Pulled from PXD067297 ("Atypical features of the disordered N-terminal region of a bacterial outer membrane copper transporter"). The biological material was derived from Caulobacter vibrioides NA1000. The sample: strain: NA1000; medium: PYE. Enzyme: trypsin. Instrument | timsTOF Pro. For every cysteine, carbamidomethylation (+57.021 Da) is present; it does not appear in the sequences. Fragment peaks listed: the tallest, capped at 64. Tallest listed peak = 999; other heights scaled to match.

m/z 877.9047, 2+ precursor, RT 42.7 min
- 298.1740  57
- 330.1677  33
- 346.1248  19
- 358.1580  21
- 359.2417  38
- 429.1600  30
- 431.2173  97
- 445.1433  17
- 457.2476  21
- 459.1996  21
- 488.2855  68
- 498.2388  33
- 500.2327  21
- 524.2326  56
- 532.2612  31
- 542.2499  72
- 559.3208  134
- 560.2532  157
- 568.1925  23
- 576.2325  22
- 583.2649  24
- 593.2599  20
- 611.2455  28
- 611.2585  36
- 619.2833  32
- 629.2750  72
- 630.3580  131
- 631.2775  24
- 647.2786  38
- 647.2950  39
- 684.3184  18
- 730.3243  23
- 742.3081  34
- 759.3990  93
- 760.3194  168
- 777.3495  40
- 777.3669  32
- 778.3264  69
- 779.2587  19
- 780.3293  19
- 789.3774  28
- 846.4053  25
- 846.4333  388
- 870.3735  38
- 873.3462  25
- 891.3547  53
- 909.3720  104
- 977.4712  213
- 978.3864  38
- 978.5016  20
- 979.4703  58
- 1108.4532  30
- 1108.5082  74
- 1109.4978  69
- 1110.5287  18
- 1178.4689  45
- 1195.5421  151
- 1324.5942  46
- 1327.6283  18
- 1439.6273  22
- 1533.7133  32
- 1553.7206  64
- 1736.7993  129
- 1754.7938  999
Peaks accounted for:
359.2417: y3 +IAR
488.2855: y4 +E
559.3208: y5 +A
630.3580: y6 +A
759.3990: y7 +E
846.4333: y8 +S
977.4712: y9 +M
1108.5082: y10 +M
1195.5421: y11 +S
1324.5942: y12 +E
1439.6273: y13 +D
431.2173: b4
560.2532: b5 +E
647.2950: b6 +S
778.3264: b7 +M
909.3720: b8 +M
298.1740: b3-18
542.2499: b5-18
629.2750: b6-18
760.3194: b7-18
891.3547: b8-18
978.3864: b9-18
1178.4689: b11-18
532.2612: a5
1754.7938: precursor
330.1677: internal TLD
Candidates, best first: {"TTLDESMMSEAAEIAR": 0.99}
PTMs: none; Formula: C70H119N19O29S2; Error: +4.9 ppm; Bond coverage: 11 of 15; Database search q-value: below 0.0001; Protein: Signal recognition particle protein (srp, A0A0H3CCF4); Protein's organism: Caulobacter vibrioides